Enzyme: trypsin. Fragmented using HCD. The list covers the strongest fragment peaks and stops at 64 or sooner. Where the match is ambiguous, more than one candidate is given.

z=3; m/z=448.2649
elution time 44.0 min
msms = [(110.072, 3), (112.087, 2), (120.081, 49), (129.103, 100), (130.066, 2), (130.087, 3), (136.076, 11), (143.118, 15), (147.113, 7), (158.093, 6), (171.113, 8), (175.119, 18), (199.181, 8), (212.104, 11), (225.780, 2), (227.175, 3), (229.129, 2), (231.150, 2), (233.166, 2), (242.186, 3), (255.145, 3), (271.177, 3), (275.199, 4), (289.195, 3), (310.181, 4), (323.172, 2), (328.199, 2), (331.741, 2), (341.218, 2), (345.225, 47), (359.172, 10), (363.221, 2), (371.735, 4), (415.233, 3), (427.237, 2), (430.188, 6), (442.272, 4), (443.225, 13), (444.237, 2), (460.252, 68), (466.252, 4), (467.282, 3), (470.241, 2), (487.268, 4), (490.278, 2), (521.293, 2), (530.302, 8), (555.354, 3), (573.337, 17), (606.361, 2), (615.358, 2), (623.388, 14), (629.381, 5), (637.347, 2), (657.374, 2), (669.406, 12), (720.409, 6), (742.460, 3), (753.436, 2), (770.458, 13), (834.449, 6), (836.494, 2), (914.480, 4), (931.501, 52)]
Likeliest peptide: LGIKPNFLN[+0.9840]GLR (prob. 99%)
Modified residues: deamidation on N9; Theoretical neutral mass: 1341.7769 Da; Precursor mass error: -3.0 ppm; Bond coverage: 10 of 11; Observed mass: 1341.773 Da
Assigned peaks:
ion	m/z
y4	460.252
y8	931.501
imm. F	120.081
y3	345.225
y1	175.119
y5	573.337
a2	143.118
b6	623.388
b7	770.458
y4-NH3	443.225
int. PN	212.104
int. PNF	359.172
b2	171.113
y9++	530.302
y1-NH3	158.093
y7	834.449
y6	720.409
y8++	466.252
int. KPNF	487.268
b8++	442.272
y8-NH3	914.480
a7	742.460
int. IK	242.186
y2-NH3	271.177
imm. R-NH3	112.087
y11++	615.358
y3-NH3	328.199
b6-NH3	606.361
b7-NH3	753.436